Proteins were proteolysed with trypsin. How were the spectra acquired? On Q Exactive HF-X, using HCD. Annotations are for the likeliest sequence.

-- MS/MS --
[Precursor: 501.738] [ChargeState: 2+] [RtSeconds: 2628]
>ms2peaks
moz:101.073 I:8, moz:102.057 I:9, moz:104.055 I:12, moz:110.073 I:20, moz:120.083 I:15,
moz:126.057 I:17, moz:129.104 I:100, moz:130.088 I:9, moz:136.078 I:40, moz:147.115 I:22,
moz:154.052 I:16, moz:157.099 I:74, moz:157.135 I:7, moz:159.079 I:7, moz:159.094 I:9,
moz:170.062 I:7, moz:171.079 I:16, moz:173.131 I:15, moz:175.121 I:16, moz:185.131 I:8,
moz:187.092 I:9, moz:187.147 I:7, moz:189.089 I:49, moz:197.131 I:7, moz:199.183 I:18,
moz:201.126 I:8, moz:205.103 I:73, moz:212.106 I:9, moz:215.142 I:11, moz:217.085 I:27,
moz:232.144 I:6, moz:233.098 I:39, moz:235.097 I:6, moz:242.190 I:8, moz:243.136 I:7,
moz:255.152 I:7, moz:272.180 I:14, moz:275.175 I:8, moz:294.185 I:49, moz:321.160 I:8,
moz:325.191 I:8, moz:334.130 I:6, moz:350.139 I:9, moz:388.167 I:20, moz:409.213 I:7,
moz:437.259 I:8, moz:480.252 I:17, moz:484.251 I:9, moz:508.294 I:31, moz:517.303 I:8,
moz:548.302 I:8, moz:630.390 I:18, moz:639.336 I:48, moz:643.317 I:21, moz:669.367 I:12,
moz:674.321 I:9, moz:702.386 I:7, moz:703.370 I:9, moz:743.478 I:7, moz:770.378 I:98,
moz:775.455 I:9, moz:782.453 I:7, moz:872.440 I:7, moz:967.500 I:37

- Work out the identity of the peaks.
  y1 175.121; y3 437.259; y4 508.294; y5 639.336; y6 770.378; b2 233.098; y2-17 321.160; a2 205.103; int. MMA 334.130; imm(M) 104.055; imm(Y) 136.078

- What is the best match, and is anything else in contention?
  TMMMAVYR, probability 99%

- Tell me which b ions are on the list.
  b2.

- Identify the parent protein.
  Threonine--tRNA ligase (thrS, A0AB35FYD6, Leuconostoc gelidum), residues 408 to 415 (other genes whose proteins hold it: 1).

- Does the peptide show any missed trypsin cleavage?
  No.